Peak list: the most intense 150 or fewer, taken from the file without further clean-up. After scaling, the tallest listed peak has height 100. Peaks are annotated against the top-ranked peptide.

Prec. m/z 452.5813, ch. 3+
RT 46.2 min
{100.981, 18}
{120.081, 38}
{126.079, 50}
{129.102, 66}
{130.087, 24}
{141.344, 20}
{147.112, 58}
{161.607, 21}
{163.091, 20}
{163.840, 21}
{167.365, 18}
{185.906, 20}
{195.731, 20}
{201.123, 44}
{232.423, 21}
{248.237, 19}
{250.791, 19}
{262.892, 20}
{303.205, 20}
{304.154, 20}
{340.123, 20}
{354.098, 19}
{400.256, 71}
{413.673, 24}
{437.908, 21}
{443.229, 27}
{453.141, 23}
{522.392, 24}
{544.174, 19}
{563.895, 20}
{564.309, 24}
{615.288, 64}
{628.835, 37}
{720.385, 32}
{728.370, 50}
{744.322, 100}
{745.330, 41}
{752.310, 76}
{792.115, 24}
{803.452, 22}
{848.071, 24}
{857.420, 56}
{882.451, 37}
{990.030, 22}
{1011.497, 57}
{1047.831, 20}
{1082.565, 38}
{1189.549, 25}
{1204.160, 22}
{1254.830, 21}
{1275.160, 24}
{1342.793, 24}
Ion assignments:
147.112  y1
303.205  y3
400.256  y4
564.309  y11++
628.835  y12++
728.370  b7
129.102  y1-H2O
130.087  y1-NH3
201.123  a2
Assignment: VEGGRTQDLPGVK
Certainty: confident
Modified residues: none
Molecular formula: C57H98N18O20
Calculated mass: 1354.7205 Da
Source protein: Small ribosomal subunit protein uS12m (MRPS12, O15235)
Protein positions: 110-122
Residues whose order the peaks leave open: G3-Q7, D8-L9, G11-V12

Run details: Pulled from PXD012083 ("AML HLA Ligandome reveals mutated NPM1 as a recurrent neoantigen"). The origin of the sample is Homo sapiens. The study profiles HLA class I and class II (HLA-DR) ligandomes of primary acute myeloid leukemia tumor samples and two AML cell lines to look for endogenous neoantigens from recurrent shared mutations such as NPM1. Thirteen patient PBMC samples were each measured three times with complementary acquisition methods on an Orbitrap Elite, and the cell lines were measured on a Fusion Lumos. Sample conditions: material: peripheral blood mononuclear cells; clinical group: acute myeloid leukemia; extract: HLA-bound peptides (immunoprecipitation). Note that the peptides were measured with no protease digestion. Peptides were fragmented with HCD.